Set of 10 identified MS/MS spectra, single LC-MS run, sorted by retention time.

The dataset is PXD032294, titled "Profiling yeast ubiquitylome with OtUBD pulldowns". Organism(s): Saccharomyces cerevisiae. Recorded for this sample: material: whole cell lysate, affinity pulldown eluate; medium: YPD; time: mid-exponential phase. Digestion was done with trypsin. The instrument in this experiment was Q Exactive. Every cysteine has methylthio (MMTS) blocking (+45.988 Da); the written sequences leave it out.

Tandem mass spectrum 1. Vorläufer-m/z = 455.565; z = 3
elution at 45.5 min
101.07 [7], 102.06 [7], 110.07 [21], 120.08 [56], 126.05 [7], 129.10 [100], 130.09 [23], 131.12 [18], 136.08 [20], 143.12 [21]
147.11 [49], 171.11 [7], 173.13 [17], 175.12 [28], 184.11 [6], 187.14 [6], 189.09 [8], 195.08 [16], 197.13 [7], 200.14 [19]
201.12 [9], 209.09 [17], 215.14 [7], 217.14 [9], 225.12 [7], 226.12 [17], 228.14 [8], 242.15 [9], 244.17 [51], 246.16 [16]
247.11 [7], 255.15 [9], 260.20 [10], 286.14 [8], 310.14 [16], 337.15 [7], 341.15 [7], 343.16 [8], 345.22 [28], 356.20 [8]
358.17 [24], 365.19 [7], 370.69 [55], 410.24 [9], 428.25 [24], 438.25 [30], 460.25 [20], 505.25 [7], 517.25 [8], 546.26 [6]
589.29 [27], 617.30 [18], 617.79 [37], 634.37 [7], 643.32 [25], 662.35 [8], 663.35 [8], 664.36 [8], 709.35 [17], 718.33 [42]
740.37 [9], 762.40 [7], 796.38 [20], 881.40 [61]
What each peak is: {"y1+": 175.12, "y2+": 246.16, "y3+": 345.22, "y4+": 460.25, "y5+": 589.29, "y6+": 718.33, "y7+": 881.40, "y8++": 505.25, "b2+": 242.15, "b3+": 356.20, "y10-H2O++": 617.30, "y10-NH3++": 617.79, "b2-NH3+": 225.12, "internal DVA": 286.14, "imm(Q)": 101.07, "imm(E)": 102.06, "imm(Y)": 136.08}
Sequence: IQNKYEEDVAR [0.99]

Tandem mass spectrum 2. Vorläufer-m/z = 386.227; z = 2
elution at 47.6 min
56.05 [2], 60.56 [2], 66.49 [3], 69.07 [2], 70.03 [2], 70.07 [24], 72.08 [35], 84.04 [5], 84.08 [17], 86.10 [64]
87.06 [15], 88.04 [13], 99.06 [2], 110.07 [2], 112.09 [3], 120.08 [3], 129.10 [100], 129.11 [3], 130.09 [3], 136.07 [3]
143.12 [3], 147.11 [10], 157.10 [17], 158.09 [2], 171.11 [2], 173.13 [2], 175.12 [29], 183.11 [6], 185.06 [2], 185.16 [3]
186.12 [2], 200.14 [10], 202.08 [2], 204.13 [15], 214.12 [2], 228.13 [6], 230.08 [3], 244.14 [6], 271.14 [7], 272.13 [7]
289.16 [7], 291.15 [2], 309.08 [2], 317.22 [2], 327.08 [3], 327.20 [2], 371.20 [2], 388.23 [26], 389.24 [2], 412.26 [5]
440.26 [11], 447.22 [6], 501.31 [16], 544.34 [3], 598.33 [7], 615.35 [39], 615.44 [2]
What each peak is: {"y1+": 175.12, "y2+": 289.16, "y3+": 388.23, "y4+": 501.31, "y5+": 615.35, "b2+": 157.10, "b3+": 271.14, "y1-NH3+": 158.09, "y2-NH3+": 272.13, "y3-NH3+": 371.20, "y5-NH3+": 598.33, "a2+": 129.10, "internal VN-CO": 186.12, "internal NL-CO": 200.14, "internal VN": 214.12, "internal NL": 228.13, "internal VNL": 327.20, "imm(V)": 72.08, "imm(L/I)": 86.10, "imm(N)": 87.06, "imm(R-NH3)": 112.09, "imm(R)": 129.11}
Sequence: GVNLVNR [0.99]

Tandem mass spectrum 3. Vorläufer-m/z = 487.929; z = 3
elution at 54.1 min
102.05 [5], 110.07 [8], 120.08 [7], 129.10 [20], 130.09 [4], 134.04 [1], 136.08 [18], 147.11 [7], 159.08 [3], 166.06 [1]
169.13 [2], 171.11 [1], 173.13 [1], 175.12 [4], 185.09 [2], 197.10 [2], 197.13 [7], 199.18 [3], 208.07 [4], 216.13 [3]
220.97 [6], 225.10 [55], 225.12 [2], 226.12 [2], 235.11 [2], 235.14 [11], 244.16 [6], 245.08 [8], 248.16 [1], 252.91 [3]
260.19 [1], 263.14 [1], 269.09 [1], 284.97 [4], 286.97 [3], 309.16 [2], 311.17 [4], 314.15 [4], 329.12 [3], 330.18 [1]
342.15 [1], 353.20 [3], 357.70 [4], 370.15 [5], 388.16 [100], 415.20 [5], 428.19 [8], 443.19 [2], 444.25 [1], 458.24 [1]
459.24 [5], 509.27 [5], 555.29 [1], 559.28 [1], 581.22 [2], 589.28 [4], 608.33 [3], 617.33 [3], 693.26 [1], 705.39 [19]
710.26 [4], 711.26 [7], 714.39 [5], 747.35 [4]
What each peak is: {"y1+": 147.11, "y2+": 248.16, "y4+": 509.27, "y6+": 705.39, "y6++": 353.20, "b2+": 216.13, "b3+": 330.18, "b5+": 555.29, "y1-H2O+": 129.10, "y1-NH3+": 130.09, "imm(F)": 120.08}
Sequence: SKNPQTTPVNFTK [0.90]

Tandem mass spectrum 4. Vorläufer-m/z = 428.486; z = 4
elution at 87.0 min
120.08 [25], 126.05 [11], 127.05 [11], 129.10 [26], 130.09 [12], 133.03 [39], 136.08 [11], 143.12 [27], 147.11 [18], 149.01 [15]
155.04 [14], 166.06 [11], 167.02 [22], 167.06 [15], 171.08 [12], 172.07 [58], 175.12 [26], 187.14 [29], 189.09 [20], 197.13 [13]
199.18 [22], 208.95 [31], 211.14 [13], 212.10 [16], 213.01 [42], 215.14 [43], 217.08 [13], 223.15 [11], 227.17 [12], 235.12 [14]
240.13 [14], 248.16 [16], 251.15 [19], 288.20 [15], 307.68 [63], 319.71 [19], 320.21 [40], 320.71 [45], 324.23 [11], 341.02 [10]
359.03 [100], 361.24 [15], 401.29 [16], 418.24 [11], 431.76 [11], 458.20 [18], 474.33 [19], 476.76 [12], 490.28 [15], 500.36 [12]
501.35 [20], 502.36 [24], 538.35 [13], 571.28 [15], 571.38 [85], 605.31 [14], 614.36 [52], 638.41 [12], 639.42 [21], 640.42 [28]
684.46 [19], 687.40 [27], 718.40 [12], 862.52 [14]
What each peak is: {"y1+": 175.12, "y2+": 288.20, "y3+": 401.29, "y4+": 538.35, "y7+": 862.52, "y7++": 431.76}
Sequence: HSM(+15.99)LNLHPNIHIIR [0.90]

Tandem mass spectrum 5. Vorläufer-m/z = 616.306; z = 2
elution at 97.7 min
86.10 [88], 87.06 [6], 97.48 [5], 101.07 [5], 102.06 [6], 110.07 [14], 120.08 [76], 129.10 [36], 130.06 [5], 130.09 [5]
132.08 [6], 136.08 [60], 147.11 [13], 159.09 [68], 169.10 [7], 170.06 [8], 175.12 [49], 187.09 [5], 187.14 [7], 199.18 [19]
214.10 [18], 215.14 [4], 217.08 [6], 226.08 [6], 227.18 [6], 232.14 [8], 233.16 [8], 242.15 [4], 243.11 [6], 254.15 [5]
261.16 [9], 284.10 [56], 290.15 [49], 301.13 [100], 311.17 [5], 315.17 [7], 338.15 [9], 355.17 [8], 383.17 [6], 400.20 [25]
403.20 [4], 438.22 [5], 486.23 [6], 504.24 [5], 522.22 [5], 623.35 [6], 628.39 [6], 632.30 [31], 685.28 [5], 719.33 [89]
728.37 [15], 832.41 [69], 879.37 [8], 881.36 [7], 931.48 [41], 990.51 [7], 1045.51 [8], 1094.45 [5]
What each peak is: {"y1+": 175.12, "y2+": 290.15, "y4+": 504.24, "y6+": 632.30, "y7+": 719.33, "y8+": 832.41, "y9+": 931.48, "b2+": 301.13, "b3+": 400.20, "b7+": 728.37, "y4-H2O+": 486.23, "b2-NH3+": 284.10, "b3-NH3+": 383.17, "internal SGAV": 315.17, "imm(L/I)": 86.10, "imm(N)": 87.06, "imm(W)": 159.09}
Sequence: WNVISGAVDDR [0.99]

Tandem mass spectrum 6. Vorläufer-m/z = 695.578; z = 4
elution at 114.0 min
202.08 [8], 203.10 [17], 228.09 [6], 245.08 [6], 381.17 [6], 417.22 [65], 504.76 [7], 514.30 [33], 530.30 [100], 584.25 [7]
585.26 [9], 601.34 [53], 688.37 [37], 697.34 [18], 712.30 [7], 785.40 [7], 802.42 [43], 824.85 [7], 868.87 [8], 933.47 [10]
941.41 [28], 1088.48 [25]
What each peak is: {"y3+": 417.22, "y4+": 530.30, "y5+": 601.34, "y6+": 688.37, "y7+": 802.42, "b5+": 584.25, "b6+": 697.34, "b8+": 941.41, "b9+": 1088.48, "b3-H2O+": 381.17, "internal NS": 202.08, "internal DE": 245.08}
Sequence: NFHNAIDEFSTKEDSLENSALQNR [0.90]

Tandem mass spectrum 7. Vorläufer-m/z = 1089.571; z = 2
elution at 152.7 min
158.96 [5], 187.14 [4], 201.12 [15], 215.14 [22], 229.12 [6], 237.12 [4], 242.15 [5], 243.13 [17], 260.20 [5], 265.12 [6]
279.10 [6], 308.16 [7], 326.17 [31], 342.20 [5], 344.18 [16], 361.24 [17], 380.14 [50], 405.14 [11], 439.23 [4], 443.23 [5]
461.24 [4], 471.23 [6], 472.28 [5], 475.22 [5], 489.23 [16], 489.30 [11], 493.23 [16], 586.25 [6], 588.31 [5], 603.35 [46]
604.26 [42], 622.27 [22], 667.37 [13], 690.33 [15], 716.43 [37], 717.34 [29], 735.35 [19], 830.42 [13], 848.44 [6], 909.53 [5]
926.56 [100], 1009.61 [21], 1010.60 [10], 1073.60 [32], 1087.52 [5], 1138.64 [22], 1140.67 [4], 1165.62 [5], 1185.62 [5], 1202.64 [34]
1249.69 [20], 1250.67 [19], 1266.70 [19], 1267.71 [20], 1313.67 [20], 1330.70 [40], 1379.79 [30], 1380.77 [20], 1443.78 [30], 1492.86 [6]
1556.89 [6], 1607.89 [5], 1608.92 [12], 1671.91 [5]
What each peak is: {"y2+": 260.20, "y3+": 361.24, "y4+": 489.30, "y5+": 603.35, "y6+": 716.43, "y8+": 926.56, "y9+": 1073.60, "y10+": 1202.64, "y11+": 1330.70, "y12+": 1443.78, "y13+": 1556.89, "y14+": 1671.91, "b2+": 243.13, "b3+": 344.18, "b5+": 622.27, "b6+": 735.35, "b7+": 848.44, "y4-NH3+": 472.28, "y8-NH3+": 909.53, "y10-CH4SO+": 1138.64, "y10-NH3+": 1185.62, "y11-CH4SO+": 1266.70, "y11-NH3+": 1313.67, "y12-CH4SO+": 1379.79, "y13-CH4SO+": 1492.86, "b3-H2O+": 326.17, "b4-H2O+": 489.23, "b5-H2O+": 604.26, "b6-H2O+": 717.34, "b7-H2O+": 830.42, "b9-H2O+": 1087.52, "a2+": 215.14, "internal DL-CO": 201.12, "internal DL": 229.12, "internal TY-CO": 237.12, "internal LQ": 242.15, "internal TY": 265.12, "internal YD": 279.10, "internal DLL": 342.20, "internal TYD": 380.14, "internal QEM(+15.99)": 405.14, "internal LTYD": 493.23, "y11-CH4SO+ isotope": 1267.71}
Sequence: ELTYDLLQEM(+15.99)PLLNQTIK [0.99]

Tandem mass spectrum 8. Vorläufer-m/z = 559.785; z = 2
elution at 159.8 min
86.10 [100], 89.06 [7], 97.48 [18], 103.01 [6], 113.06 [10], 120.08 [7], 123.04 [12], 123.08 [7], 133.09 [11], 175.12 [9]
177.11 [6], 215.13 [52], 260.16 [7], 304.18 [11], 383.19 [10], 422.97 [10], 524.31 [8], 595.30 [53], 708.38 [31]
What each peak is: {"y1+": 175.12, "y4+": 595.30, "y5+": 708.38, "imm(L/I)": 86.10, "imm(F)": 120.08}
Sequence: (-17.03)-QEGLISFWR [0.90]

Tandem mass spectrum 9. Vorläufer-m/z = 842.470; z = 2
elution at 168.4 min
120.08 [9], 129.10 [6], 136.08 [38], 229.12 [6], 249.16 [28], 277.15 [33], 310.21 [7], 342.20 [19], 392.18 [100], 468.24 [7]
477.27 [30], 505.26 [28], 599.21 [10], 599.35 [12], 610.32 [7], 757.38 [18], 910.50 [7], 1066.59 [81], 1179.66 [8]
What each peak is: {"y4+": 468.24, "y6+": 610.32, "y7+": 757.38, "y10+": 1066.59, "y11+": 1179.66, "b2+": 277.15, "b3+": 392.18, "b4+": 505.26, "y1-H2O+": 129.10, "a2+": 249.16, "a4+": 477.27, "internal LD": 229.12, "internal PIV": 310.21, "internal LDI": 342.20, "internal PIVFAA": 599.35, "imm(F)": 120.08, "imm(Y)": 136.08}
Sequence: YLDIIPIVFAAYTGK [0.99]

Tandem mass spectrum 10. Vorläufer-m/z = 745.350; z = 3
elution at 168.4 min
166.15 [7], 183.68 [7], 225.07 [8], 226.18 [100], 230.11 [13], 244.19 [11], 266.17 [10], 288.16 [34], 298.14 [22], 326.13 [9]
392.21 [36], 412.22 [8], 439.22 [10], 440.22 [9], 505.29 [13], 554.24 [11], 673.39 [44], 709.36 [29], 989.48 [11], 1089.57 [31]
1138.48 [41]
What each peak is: {"y4+": 392.21, "y5+": 505.29, "y7+": 673.39, "y10+": 989.48, "y11+": 1138.48, "b3+": 326.13, "b4+": 439.22, "b5+": 554.24, "y3-NH3+": 288.16, "a3+": 298.14, "internal TQ": 230.11}
Sequence: (-17.03)-QDVIDSLTQICDSNPAISASK [0.90]